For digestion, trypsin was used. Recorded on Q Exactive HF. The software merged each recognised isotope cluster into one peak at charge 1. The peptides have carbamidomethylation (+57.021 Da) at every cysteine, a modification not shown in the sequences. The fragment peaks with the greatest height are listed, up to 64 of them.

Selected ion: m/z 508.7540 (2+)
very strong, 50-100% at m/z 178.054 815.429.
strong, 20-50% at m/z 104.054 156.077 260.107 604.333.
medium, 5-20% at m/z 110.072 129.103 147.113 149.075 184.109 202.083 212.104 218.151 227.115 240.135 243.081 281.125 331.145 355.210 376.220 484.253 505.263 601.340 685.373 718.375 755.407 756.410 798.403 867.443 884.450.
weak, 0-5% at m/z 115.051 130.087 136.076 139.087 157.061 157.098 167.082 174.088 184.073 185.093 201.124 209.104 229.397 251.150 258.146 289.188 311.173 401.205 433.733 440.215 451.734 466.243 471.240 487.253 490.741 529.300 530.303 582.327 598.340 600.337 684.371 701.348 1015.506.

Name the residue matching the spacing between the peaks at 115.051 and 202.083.
The separation is 87.032, consistent with serine (S) at residue mass 87.032.

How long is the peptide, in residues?
Length: 11 residues.

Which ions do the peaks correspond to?
- 115.051: b2
- 129.103: y1-18
- 130.087: y1-17
- 147.113: y1
- 157.098: int(SP-28)
- 167.082: int(SP-18)
- 174.088: a3
- 184.073: b3-18
- 184.109: int(PN-28)
- 185.093: int(SP)
- 201.124: y2-17
- 202.083: b3
- 212.104: int(PN)
- 218.151: y2
- 281.125: b4-18
- 289.188: y3
- 311.173: int(PNV)
- 376.220: y4
- 440.215: int(PNVE)
- 451.734: y9^2
- 471.240: y10-18^2
- 487.253: y5-18
- 505.263: y5
- 604.333: y6
- 701.348: y7-17
- 718.375: y7
- 798.403: y8-17
- 815.429: y8
- 884.450: y9-18

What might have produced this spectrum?
GGSPNVESAAK - confident

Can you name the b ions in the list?
b2 and b3.